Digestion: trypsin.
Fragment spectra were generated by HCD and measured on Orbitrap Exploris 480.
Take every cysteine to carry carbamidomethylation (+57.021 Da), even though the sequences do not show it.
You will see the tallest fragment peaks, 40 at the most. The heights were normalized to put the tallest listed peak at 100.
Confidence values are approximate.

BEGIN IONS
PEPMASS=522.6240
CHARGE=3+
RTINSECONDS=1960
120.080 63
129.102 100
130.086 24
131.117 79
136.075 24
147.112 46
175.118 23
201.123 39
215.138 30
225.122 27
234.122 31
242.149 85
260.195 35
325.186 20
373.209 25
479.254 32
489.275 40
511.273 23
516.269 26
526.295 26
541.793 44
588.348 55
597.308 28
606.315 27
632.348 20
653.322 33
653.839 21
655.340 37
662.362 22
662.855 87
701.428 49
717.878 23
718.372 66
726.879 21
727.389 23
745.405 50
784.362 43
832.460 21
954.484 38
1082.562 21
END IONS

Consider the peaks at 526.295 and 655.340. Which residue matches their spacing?
The gap amounts to 129.045; the matching residue is glutamate (E) at residue mass 129.043.

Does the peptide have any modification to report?
The answer is no.

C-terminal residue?
Lysine, i.e. K.

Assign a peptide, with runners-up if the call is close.
LQLEKDALEHELK (prob. 99%)

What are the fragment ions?
129.10 y1-H2O, 130.09 y1-NH3, 147.11 y1, 225.12 b2-NH3, 242.15 b2, 260.20 y2, 526.30 y4, 541.79 y9++, 597.31 y10-H2O++, 606.32 y10++, 653.84 b11++, 655.34 y5, 662.86 y11++, 717.88 y12-H2O++, 718.37 y12-NH3++, 726.88 y12++, 727.39 b6, 954.48 y8

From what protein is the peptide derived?
Spindle-defective protein 5 (spd-5, P91349), residues 1013 to 1025.